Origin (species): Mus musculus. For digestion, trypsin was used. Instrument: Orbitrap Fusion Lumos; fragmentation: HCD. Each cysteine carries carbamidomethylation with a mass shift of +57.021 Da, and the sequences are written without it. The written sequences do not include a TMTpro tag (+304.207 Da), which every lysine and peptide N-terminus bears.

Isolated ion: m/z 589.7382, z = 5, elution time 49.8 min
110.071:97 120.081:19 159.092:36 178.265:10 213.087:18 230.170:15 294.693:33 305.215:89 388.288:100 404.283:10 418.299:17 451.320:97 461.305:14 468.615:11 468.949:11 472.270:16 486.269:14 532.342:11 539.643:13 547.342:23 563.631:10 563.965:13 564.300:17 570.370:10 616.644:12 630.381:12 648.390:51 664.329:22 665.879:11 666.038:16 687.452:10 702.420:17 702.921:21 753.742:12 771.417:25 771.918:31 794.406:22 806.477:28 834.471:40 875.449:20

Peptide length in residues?
Residues: 17.

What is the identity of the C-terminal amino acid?
Lysine, i.e. K.

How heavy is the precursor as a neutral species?
Subtract 1.00728 from the m/z and multiply the result by 5: 2943.655 Da.

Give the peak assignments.
immonium H 110.071 | immonium W 159.092 | internal PD 213.087 | y(2)^2 294.693 | cleaved tag 305.215 | b(1) 418.299 | y(1) 451.320 | b(6)^3 468.615 | b(6)^3 13C 468.949 | b(5)^2 486.269 | b(2) 547.342 | y(2)-H2O 570.370 | b(3)-H2O 630.381 | b(3) 648.390 | y(3) 687.452 | b(6)^2 702.420 | b(6)^2 13C 702.921 | y(11)^2 771.417 | y(11)^2 13C 771.918 | a(4) 806.477 | b(4) 834.471

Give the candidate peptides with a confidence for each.
IETWHKPDLGTQENVHK
Confidence: 99%
Competing matches: none found

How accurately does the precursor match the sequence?
The calculated m/z is 589.7350, so the error is +5.4 ppm.